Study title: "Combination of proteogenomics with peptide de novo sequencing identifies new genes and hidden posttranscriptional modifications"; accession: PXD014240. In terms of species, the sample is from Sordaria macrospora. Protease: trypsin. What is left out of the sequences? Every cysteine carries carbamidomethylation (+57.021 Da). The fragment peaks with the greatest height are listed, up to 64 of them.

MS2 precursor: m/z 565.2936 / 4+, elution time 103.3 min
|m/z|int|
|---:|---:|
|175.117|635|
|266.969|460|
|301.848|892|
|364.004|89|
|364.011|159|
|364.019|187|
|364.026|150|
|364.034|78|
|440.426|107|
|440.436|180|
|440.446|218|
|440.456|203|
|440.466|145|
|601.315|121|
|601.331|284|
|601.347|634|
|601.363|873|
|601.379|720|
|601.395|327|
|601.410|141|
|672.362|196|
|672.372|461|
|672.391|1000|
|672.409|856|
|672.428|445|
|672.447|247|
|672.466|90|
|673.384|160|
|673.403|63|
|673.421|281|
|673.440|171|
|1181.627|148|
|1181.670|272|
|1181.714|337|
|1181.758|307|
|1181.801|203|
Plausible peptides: {"VQDDEVGDGTTSVAVLAAELLR": "60%"}
Fragment assignments:
175.12  y1
601.36  y5
672.39  y13²⁺
672.41  y6